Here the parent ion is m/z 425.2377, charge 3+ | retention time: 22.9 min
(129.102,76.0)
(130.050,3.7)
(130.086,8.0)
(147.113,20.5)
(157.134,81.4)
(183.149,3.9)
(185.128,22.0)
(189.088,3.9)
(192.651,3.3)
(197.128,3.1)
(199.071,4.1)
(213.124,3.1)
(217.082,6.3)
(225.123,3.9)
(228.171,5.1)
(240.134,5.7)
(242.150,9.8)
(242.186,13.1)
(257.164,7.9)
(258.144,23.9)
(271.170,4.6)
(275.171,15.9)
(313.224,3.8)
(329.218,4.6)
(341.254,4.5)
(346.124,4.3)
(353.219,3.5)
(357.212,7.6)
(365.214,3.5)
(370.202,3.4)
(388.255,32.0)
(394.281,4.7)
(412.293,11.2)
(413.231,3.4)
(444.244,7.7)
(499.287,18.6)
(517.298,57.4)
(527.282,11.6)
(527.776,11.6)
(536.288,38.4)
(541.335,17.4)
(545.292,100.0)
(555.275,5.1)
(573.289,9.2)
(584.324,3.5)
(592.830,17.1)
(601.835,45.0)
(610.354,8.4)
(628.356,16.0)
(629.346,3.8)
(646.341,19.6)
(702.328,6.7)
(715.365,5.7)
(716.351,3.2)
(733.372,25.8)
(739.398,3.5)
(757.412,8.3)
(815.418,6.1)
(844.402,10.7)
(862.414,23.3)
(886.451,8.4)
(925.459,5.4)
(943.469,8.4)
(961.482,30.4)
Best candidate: ALKVESEELQK [firm]
Formula: C55H96N14O20
Explained intensity: 87%
Neutral mass: 1272.691 Da
Residues whose order the peaks leave open: none
Fragment annotation: 129.102 -> y(1)-H2O | 130.086 -> y(1)-NH3 | 147.113 -> y(1) | 157.134 -> a(2) | 185.128 -> b(2) | 189.088 -> internal ES-CO | 199.071 -> internal ES-H2O | 217.082 -> internal ES | 228.171 -> internal KV | 242.150 -> internal LQ | 242.186 -> internal LK | 258.144 -> y(2)-NH3 | 271.170 -> b(5)++ | 275.171 -> y(2) | 313.224 -> b(3) | 341.254 -> internal LKV | 346.124 -> internal ESE | 357.212 -> internal KVE | 370.202 -> b(7)-H2O++ | 388.255 -> y(3) | 394.281 -> b(4)-H2O | 412.293 -> b(4) | 444.244 -> internal KVES | 499.287 -> y(4)-H2O | 517.298 -> y(4) | 536.288 -> y(9)-H2O++ | 541.335 -> b(5) | 545.292 -> y(9)++ | 592.830 -> y(10)-H2O++ | 601.835 -> y(10)++ | 610.354 -> b(6)-H2O | 646.341 -> y(5) | 715.365 -> y(6)-H2O | 716.351 -> y(6)-NH3 | 733.372 -> y(6) | 739.398 -> b(7)-H2O | 757.412 -> b(7) | 844.402 -> y(7)-H2O | 862.414 -> y(7) | 886.451 -> b(8) | 943.469 -> y(8)-H2O | 961.482 -> y(8)

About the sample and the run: Recorded for this sample: run type: standard. The method of fragmentation was HCD. No biological sample was used; the peptides were synthesised.